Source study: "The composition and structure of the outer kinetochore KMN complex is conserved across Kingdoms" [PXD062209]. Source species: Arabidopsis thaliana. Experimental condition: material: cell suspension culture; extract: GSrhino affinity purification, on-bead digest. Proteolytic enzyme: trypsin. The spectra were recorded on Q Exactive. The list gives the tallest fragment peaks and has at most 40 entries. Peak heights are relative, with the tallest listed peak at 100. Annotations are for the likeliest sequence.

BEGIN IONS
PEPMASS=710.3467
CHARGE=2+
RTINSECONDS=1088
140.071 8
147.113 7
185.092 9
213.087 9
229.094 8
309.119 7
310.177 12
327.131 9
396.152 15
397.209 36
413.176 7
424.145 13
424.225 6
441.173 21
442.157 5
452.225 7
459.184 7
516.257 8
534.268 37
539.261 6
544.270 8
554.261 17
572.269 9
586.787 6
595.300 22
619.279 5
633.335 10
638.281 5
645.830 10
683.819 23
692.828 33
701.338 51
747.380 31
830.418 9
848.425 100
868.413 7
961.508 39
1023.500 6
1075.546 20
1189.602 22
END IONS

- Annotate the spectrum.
  147.113 is y1, 310.177 is y2, 397.209 is y3, 534.268 is y4, 633.335 is y5, 747.380 is y6, 848.425 is y7, 961.508 is y8, 1075.546 is y9, 1189.602 is y10, 595.300 is y10++, 645.830 is y11++, 459.184 is b4, 572.269 is b5, 1023.500 is b9, 516.257 is y4-H2O, 830.418 is y7-H2O, 586.787 is y10-NH3++, 213.087 is b2-H2O, 327.131 is b3-H2O, 441.173 is b4-H2O, 442.157 is b4-NH3, 554.261 is b5-H2O, 868.413 is b8-H2O, 544.270 is a5, 701.338 is p-H2O++, 229.094 is internal-NN, 452.225 is internal-TNVH

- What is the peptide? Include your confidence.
  ETNNLTNVHSYK
Chance of being right: 99%

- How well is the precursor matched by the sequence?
  The theoretical m/z is 710.3468, which gives an error of -0.1 ppm.

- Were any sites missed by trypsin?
  Missed cleavages: none.